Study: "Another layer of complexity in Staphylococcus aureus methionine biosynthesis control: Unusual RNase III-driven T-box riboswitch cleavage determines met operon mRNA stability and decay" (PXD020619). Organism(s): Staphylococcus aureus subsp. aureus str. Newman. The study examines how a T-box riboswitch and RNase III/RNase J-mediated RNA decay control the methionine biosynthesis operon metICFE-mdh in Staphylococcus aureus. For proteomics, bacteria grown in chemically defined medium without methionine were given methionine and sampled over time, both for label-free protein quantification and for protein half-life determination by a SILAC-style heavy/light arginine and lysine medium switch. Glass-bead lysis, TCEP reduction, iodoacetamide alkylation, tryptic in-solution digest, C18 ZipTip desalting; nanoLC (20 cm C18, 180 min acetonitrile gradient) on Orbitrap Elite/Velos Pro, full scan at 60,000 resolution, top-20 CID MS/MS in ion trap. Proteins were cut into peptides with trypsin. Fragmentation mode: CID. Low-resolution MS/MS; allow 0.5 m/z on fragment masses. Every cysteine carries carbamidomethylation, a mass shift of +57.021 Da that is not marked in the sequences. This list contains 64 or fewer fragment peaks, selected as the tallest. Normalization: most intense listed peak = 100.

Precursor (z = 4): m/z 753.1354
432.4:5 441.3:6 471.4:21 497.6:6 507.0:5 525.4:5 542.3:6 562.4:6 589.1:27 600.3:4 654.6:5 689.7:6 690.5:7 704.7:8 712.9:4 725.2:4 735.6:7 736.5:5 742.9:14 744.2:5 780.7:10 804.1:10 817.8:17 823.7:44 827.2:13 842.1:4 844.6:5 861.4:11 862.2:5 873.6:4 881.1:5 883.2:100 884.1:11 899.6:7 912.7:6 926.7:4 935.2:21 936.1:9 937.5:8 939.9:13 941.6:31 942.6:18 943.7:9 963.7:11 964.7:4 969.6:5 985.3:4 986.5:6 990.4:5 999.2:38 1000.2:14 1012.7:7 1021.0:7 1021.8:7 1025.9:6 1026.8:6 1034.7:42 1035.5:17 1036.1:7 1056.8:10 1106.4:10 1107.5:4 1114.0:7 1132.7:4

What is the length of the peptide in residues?
It has 27 residues.

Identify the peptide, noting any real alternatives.
#1 [-17.0265]-QFNNNPTTIAGFHLDTDQAPVLDELKK | good

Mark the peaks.
mz,ion
844.6,y7+
941.6,y8+
471.4,y8++
1012.7,y9+
861.4,y15++
935.2,y16++
963.7,y17++
999.2,y18++
1106.4,y20++
804.1,y22+++
827.2,b15++
1034.7,b19++
942.6,y8+ isotope

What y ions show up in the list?
y7, y8, y9, y15, y16, y17, y18, y20 and y22.